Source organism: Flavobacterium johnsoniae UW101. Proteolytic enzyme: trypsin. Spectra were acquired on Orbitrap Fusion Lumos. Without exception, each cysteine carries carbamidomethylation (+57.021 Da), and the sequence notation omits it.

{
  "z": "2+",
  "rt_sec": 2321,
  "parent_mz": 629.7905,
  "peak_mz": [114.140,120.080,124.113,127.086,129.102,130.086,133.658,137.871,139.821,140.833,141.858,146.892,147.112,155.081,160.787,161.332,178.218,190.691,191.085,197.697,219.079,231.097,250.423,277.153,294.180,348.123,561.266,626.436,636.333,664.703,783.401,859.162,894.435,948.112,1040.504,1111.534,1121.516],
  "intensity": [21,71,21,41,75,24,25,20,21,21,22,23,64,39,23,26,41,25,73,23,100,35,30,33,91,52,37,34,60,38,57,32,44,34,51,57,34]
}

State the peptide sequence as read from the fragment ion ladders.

Precursor at m/z 629.7905 and 2+, hence neutral mass 1257.566 Da.

Reading from the C-terminal end, the y series starts at water plus a proton (19.018):
y1 147.112: +128.094 = K
y2 294.180: +147.068 = F
y 636.333: +342.153 = a gap (residues unknown)
y 783.401: +147.068 = F
y 1040.504: +257.103 = a mass that would fit A + W, or C(+57.02) + P, or E + Q
y 1111.534: +71.030 = A
Difference between MH+ and the last y ion: 147.04 = M(+15.99)

b ladder, read from the N-terminal end, beginning with a proton (1.007):
b2 219.079: +218.072 = a mass that would fit A + M(+15.99), or M + S
b3 348.123: +129.044 = E

Joining the ladders at b 348.123 and y 783.401: 128.06 = Q

Result: M[Oxidation]AEQF[342.153]FK, incomplete where a mass is shown.

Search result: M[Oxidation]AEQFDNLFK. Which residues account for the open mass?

342.153 = DNL (calculated 342.154)
The peptide's calculated mass is 1257.570 Da.

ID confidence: near certain, 99%
Annotated peaks:
| m/z | ion |
|---|---|
| 120.080 | F immonium |
| 129.102 | y1-18 |
| 130.086 | y1-17 |
| 147.112 | y1 |
| 155.081 | b2-64 |
| 191.085 | a2 |
| 219.079 | b2 |
| 277.153 | y2-17 |
| 294.180 | y2 |
| 348.123 | b3 |
| 636.333 | y5 |
| 783.401 | y6 |
| 894.435 | y7-17 |
| 1040.504 | y8 |
| 1111.534 | y9 |